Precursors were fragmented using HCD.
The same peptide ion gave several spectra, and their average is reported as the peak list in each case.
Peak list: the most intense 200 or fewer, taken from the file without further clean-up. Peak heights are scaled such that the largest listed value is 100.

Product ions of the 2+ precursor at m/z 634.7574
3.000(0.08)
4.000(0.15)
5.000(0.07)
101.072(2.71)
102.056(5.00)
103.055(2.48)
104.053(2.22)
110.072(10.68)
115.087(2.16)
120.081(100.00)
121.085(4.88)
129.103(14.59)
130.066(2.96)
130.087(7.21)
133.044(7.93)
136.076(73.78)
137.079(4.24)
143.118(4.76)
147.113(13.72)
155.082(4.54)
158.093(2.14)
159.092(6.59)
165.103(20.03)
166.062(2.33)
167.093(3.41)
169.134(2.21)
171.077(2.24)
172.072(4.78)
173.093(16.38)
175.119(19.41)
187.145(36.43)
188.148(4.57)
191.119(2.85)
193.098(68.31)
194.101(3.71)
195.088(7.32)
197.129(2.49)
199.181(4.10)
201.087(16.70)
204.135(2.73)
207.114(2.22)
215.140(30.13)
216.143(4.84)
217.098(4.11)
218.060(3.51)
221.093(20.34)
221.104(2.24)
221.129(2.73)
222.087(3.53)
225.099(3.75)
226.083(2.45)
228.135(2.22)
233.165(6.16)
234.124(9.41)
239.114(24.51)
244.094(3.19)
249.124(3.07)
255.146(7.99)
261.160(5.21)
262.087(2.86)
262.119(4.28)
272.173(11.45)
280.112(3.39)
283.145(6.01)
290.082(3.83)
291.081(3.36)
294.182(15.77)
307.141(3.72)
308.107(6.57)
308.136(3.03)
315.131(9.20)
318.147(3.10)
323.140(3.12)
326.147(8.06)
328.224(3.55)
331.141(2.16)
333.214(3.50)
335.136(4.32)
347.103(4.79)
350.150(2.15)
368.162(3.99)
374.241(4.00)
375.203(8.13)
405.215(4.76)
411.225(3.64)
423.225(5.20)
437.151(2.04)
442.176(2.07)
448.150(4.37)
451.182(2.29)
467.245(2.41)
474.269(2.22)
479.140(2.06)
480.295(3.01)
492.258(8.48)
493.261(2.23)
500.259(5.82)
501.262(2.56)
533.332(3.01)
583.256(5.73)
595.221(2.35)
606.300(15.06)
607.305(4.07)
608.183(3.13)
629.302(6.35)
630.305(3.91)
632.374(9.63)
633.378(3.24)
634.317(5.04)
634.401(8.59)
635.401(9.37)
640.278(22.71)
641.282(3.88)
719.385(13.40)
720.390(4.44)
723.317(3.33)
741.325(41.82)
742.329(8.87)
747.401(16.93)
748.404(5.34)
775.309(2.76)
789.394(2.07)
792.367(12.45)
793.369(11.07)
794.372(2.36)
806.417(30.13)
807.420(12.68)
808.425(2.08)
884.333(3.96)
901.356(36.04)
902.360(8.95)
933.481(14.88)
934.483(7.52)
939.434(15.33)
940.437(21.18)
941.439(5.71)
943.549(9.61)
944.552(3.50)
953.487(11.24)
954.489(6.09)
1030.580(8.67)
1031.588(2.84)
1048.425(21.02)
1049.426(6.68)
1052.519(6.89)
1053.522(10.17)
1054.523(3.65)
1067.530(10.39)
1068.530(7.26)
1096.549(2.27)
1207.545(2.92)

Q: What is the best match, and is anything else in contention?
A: GYFC(+57.02)TGC(+57.02)EFK
Match probability: 99%
Not ruled out: none found

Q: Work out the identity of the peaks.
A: y1 at 147.11; y2 at 294.18; y3 at 423.23; y4 at 583.26; y5 at 640.28; y6 at 741.33; y7 at 901.36; y7(2+) at 451.18; y8 at 1048.43; b2 at 221.09; b3 at 368.16; y1-H2O at 129.10; y1-NH3 at 130.09; y3-H2O at 405.22; y6-H2O at 723.32; y7-NH3 at 884.33; y7-H2O(2+) at 442.18; b3-H2O at 350.15; a2 at 193.10; GC(+57.02) internal at 218.06; C(+57.02)T internal at 262.09; FC(+57.02)-CO internal at 280.11; C(+57.02)E internal at 290.08; FC(+57.02) internal at 308.11; GC(+57.02)E internal at 347.10; C(+57.02)EF internal at 437.15; TGC(+57.02)E internal at 448.15; C(+57.02)TGC(+57.02) internal at 479.14; E immonium at 102.06; F immonium at 120.08; C(cam) immonium at 133.04; Y immonium at 136.08; F immonium isotope at 121.09; Y immonium isotope at 137.08; a2 isotope at 194.10; y5 isotope at 641.28; y6 isotope at 742.33; y7 isotope at 902.36; y8 isotope at 1049.43